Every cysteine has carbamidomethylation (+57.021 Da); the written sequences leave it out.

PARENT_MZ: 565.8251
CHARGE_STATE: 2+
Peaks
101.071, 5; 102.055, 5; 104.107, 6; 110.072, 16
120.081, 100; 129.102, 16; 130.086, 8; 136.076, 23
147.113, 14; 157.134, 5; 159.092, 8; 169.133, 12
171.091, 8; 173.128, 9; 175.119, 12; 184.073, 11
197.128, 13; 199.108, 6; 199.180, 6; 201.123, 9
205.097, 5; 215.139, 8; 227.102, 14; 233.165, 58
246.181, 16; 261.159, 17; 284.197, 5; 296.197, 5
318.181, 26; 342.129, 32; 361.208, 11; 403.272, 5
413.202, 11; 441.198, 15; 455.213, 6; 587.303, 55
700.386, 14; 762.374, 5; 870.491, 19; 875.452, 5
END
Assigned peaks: imm E 102.06, imm F 120.08, y1-H2O 129.10, y1-NH3 130.09, y1 147.11, PE-CO internal 199.11, FG internal 205.10, PE internal 227.10, a2 233.17, y2 246.18, b2 261.16, GLL internal 284.20, b3 318.18, PED internal 342.13, y3 361.21, PEDV internal 441.20, LPED internal 455.21, y5 587.30, y6 700.39, y8 870.49
First choice: LFGLLPEDVK
P(correct): 0.99
Alternatives: none
PTMs: none | Calculated monoisotopic mass: 1129.6383 Da | Precursor error: -2.4 ppm | Bond coverage: 7 of 9 | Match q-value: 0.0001 | Protein: Peptidase S59 domain-containing protein (NCU04784, Q7S6Q1) | Species: Neurospora crassa | Precursor neutral mass: 1129.636 Da | Residues the ladder does not order: L1-F2, P6-E7

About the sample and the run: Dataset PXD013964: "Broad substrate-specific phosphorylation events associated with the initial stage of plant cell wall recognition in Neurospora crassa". Source organism: Neurospora crassa. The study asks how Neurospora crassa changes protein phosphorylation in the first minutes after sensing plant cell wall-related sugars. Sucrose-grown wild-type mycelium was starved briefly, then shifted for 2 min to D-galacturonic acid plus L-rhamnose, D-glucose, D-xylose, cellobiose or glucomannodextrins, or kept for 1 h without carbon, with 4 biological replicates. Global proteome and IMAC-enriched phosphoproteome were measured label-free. The sample: strain: FGSC 2489; genotype: wild type; medium: Vogel's salts, pre-grown on 2% sucrose; treatment: glucomannodextrins; dose: 2 mM; time: 2 minute. The enzyme used for digestion was trypsin. Instrument = Q Exactive.